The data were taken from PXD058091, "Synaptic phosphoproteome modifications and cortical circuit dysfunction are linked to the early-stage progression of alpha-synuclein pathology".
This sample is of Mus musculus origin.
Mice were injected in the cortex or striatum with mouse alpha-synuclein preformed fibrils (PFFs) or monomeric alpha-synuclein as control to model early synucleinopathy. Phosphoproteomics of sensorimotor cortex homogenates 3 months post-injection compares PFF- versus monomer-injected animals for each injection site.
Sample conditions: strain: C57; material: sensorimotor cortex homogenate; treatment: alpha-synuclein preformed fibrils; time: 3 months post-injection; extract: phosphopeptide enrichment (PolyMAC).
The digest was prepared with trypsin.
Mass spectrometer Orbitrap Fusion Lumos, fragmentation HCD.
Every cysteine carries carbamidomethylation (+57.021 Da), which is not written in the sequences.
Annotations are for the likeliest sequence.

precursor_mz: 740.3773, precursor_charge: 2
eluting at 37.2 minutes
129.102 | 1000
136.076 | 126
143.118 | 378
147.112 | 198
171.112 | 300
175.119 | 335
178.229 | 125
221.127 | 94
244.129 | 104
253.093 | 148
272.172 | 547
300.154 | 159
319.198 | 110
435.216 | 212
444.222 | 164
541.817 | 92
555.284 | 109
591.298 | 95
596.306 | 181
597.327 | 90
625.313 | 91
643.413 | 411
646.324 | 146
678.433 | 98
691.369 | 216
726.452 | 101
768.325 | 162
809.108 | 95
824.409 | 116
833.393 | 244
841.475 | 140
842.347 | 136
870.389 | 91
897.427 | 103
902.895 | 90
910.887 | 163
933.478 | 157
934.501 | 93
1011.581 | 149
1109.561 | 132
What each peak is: 147.112 y1 +K, 319.198 y3 +AT, 643.413 y6 +PKV, 1109.561 y10, 555.284 y10++, 171.112 b2 +GL, 300.154 b3 +E, 129.102 y1-H2O, 726.452 y7-H3PO4, 841.475 y8-H3PO4, 1011.581 y10-H3PO4, 541.817 y11-H3PO4++, 646.324 y12-H2O++, 143.118 a2
ID: GLEAGLDT(ph)PKVATK (0.99)
Mods: phosphorylation on T8 | Elemental formula: C61H107N16O24P | Share of listed intensity explained: 46% | Cleavages seen: 6 of 13 | Taxon: Mus musculus | Precursor neutral mass: 1478.740 Da